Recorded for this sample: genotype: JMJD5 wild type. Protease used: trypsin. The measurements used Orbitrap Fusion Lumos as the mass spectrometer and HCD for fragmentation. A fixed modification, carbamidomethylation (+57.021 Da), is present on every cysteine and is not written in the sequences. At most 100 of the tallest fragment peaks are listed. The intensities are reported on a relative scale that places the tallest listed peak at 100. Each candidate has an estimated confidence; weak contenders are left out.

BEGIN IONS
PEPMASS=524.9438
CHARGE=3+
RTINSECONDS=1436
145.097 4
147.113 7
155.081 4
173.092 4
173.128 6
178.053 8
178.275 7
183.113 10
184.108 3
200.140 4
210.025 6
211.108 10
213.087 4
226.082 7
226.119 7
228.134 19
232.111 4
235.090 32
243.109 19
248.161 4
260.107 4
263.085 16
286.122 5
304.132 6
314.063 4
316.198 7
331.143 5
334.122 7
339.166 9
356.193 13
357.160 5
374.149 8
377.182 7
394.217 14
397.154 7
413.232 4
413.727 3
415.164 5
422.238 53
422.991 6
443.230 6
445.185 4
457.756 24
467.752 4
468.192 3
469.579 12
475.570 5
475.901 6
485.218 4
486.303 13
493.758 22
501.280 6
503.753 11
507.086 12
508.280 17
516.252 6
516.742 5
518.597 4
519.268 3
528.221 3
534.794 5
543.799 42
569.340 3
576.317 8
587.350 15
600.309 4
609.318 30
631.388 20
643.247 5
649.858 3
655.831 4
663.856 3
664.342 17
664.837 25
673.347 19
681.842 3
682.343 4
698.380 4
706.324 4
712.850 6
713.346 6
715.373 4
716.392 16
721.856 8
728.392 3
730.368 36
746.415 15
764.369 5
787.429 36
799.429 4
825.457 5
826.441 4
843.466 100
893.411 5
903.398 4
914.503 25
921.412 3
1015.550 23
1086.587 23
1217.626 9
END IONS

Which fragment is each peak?
int(AT-CO) 145.097; y1 147.113; int(AT-H2O) 155.081; int(AT) 173.092; a2 200.140; b2-NH3 211.108; int(PD) 213.087; b2 228.134; int(QM-CO) 232.111; int(NQ) 243.109; int(QM) 260.107; int(MAT-H2O) 286.122; int(MAT) 304.132; y5++ 316.198; int(QMA) 331.143; b3-NH3 339.166; b3 356.193; int(NQM) 374.149; y7-H2O++ 413.232; y7-NH3++ 413.727; y7++ 422.238; int(NQMA) 445.185; y8++ 457.756; y9++ 508.280; parent-NH3+++ 519.268; y10-H2O++ 534.794; y10++ 543.799; y11-H2O++ 600.309; y11++ 609.318; y5 631.388; y12-H2O++ 664.342; y12-NH3++ 664.837; y12++ 673.347; y13-NH3++ 721.856; y6 746.415; y7-H2O 825.457; y7-NH3 826.441; y7 843.466; y8 914.503; y9 1015.550; y10 1086.587; y11 1217.626

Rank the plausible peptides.
INQMATAPDSQRLK
P(correct): 0.99

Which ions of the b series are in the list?
b2 and b3.

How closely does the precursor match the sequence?
The m/z calculates to 524.9436, so the error is +0.4 ppm.